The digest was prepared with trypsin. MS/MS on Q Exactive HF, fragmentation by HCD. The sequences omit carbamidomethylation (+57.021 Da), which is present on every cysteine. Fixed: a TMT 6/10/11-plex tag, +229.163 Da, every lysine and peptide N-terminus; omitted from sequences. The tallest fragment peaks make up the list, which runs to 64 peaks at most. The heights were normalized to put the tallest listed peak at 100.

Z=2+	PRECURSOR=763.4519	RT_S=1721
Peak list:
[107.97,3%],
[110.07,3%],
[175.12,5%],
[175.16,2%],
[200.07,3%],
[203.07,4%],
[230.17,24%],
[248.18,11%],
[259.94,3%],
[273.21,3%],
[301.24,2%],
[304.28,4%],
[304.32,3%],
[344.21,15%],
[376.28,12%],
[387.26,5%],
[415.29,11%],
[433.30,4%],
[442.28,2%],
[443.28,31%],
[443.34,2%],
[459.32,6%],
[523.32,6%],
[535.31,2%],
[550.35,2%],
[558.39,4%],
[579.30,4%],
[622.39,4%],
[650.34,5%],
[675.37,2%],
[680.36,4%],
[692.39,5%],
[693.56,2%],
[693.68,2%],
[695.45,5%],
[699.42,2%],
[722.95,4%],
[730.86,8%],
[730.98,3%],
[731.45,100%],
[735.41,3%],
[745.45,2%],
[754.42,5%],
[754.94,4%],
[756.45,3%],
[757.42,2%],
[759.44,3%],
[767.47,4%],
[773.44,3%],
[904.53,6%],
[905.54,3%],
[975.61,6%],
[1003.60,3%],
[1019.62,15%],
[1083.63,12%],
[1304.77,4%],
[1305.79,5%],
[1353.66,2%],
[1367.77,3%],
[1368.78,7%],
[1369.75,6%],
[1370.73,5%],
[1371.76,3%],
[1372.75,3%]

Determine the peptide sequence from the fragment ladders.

The uncharged mass of the precursor at m/z 763.4519 (2+) is 1524.889 Da.

The y ladder begins at 19.018 (water plus a proton) and is read from the C-terminus:
y1 376.28: +357.26 = K(+229.16)
y2 523.32: +147.04 = M(+15.99)
y3 622.39: +99.07 = V
y4 759.44: +137.05 = H
y 1083.63: +324.19 = a stretch of undetermined residues
Spacing between the final y ion and MH+: 442.27 = tentatively G + R, or N + V, after taking off the terminal +229.16, order unknown

b ladder, read from the N-terminal end, beginning with a proton (1.007):
b1 344.21: +343.20 = N with the terminal +229.16
b2 443.28: +99.07 = V
b 767.47: +324.19 = a stretch of undetermined residues
b 904.53: +137.06 = H
b 1003.60: +99.07 = V
Between the last b ion and the whole peptide (MH+ - H2O): 504.29 = tentatively K(+229.16) + M(+15.99), order unknown

Combined: NV(324.19 Da)HVM[+15.9949]K. These steps give only the mass of each gap.

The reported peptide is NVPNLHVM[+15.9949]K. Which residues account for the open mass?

- PNL: calculated 324.180, observed 324.19
The whole peptide comes to 1524.885 Da, against 1524.889 measured.

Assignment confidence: very strong
Peak annotations: 731.45 precursor-CH4SO 2+, 443.28 b2, 230.17 whole tag, 344.21 b1, 376.28 y1, 1083.63 y7, 415.29 a2, 904.53 b6, 459.32 y2-CH4SO, 523.32 y2, 558.39 y3-CH4SO, 767.47 b5, 754.94 precursor-NH3 2+, 622.39 y3, 759.44 y4, 110.07 Imm-H, 1003.60 b7